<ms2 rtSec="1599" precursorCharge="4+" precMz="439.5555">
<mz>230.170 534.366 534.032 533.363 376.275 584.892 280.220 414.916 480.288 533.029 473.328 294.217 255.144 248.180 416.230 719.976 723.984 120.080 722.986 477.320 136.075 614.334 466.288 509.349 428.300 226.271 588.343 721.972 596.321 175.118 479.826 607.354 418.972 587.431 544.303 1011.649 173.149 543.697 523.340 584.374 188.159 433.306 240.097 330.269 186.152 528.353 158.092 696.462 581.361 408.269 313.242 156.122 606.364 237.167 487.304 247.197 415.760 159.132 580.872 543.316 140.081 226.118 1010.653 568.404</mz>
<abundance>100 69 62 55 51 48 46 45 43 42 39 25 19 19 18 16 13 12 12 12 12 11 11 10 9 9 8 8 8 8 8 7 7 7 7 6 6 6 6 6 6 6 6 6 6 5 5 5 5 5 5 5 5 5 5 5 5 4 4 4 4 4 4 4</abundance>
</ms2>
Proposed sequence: [TMT6plex]-K[TMT6plex]PLK[TMT6plex]QPK[TMT6plex]
Chance of being right: 90%
Competing matches: -
PTMs: a TMT 6/10/11-plex tag on the N-terminus, a TMT 6/10/11-plex tag on K1, a TMT 6/10/11-plex tag on K4 and a TMT 6/10/11-plex tag on K7; Chemical formula: C71[13C]16H151N15[15N]4O17; Monoisotopic mass: 1754.1954 Da; Error: -1.4 ppm; Matched intensity: 28%; Backbone bonds with an ion: 4 of 6; Order not fixed by the main ion series: P2-L3, K4-Q5
What each peak is: 230.170 [cleaved tag] | 237.167 [y2^2] | 294.217 [b1^2] | 376.275 [y1] | 428.300 [b5^3] | 473.328 [y2] | 479.826 [y4^2] | 584.892 [y6^2] | 587.431 [b1]

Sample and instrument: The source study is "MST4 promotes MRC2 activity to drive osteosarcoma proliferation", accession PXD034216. Species of origin: Homo sapiens. The enzyme used for digestion was trypsin. Mass spectrometer: Orbitrap Fusion. Fragmentation method: HCD.